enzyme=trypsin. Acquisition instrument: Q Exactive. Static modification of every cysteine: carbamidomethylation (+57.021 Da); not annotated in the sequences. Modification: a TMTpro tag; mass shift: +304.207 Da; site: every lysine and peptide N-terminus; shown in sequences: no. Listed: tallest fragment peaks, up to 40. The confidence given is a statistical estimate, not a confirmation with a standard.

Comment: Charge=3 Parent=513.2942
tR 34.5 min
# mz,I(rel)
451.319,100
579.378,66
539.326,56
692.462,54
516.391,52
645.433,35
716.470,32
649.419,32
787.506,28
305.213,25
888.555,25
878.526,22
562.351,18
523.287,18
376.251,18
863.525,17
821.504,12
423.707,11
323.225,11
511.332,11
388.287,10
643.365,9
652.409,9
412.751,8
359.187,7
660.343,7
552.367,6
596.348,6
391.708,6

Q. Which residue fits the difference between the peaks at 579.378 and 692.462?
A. A difference of 113.084 is observed; it matches leucine or isoleucine (L/I), residue mass 113.084.

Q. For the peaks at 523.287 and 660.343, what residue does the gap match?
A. Peak-to-peak difference 137.056; matches histidine (H), residue mass 137.059.

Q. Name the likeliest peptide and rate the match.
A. AM(+15.99)HGELQK
Posterior probability: 99%

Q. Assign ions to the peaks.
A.
* 451.319 = y1
* 579.378 = y2
* 692.462 = y3
* 821.504 = y4
* 878.526 = y5
* 376.251 = b1
* 523.287 = b2
* 660.343 = b3
* 359.187 = b4²⁺
* 423.707 = b5²⁺
* 562.351 = y2-NH3
* 596.348 = b3-CH4SO
* 305.213 = cleaved tag

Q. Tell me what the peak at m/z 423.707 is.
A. What appears at m/z 423.707 is b5²⁺, namely the first 5 residues (AMHGE), charge 2+.

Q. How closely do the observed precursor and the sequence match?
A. Theoretical m/z 513.2933; mass error +1.8 ppm.

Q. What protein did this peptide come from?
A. DNA-dependent protein kinase catalytic subunit (PRKDC, P78527), residues 3068 to 3075.

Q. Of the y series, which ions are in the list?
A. y1, y2, y3, y4 and y5.